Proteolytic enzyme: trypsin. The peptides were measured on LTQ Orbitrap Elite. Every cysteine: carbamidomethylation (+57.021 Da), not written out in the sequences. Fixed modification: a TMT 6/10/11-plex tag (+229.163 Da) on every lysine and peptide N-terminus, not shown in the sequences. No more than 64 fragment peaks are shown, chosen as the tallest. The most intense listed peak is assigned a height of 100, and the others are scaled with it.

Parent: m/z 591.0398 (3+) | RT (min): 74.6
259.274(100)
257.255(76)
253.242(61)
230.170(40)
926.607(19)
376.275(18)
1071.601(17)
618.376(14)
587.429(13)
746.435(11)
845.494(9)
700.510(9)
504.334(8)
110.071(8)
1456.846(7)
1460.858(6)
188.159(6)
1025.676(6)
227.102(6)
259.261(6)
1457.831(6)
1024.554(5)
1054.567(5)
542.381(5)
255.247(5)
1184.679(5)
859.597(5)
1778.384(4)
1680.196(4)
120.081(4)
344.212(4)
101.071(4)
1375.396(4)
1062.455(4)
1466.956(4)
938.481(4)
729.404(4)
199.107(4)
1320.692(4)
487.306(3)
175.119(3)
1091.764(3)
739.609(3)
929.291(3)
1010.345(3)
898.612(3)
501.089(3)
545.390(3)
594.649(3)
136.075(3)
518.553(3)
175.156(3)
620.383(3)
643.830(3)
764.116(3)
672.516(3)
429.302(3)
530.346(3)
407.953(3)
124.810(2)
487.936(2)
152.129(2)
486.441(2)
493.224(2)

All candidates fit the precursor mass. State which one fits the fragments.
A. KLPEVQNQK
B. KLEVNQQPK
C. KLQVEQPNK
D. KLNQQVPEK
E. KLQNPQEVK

Answer: A
Matching b and y ions: 10 for A, 5 for B, 5 for C, 5 for D and 5 for E.

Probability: 0.99
Fragment assignments: 376.275 = y1; 504.334 = y2; 618.376 = y3; 746.435 = y4; 1071.601 = y7; 1184.679 = y8; 587.429 = b1; 700.510 = b2; 926.607 = b4; 1025.676 = b5; 487.306 = y2-17; 729.404 = y4-17; 1054.567 = y7-17; 672.516 = a2; 898.612 = a4; 101.071 = Q immonium; 230.170 = tag ion